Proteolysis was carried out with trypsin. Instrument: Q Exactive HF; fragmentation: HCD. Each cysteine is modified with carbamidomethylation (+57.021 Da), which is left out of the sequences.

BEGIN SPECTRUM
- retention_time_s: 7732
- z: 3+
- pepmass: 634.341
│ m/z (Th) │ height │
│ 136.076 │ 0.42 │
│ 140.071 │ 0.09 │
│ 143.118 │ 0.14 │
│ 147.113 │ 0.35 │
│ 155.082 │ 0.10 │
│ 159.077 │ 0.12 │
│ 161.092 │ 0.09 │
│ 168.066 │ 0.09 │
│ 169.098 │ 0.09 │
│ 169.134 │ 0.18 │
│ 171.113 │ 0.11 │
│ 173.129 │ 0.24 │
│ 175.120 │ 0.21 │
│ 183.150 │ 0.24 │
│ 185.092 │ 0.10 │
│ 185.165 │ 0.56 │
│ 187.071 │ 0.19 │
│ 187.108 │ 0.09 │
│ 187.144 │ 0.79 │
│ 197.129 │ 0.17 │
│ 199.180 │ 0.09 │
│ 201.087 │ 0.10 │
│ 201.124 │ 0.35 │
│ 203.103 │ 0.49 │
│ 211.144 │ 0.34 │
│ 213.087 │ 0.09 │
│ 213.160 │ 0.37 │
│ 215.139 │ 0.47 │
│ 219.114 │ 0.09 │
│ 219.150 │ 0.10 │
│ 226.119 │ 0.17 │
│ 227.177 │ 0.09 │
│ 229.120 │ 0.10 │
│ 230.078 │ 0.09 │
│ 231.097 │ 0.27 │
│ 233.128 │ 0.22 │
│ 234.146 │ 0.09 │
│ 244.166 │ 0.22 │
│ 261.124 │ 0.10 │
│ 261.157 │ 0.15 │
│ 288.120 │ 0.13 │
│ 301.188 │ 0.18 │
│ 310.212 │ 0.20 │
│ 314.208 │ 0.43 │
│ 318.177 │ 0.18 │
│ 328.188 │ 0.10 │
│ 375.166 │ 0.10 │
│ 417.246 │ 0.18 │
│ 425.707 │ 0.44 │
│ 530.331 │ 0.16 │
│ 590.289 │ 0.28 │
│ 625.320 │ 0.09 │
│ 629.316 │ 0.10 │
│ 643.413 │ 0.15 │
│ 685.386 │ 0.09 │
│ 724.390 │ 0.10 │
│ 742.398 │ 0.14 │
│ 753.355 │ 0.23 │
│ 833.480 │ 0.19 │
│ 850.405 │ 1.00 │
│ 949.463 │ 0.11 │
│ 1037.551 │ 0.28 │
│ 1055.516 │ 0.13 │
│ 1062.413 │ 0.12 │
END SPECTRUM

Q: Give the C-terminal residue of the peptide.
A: Residue: lysine (K).

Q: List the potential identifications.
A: TIVIDAEPLVPYNNQSK
P(correct): 0.99

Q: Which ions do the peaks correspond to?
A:
850.405  y7
187.144  a2
215.139  b2
425.707  y7^2+
314.208  b3
136.076  immonium Y
147.113  y1
590.289  y5
753.355  y6
310.212  internal PLV
197.129  b2-H2O
742.398  b7
328.188  internal VID
724.390  b7-H2O
375.166  internal PYN
234.146  y2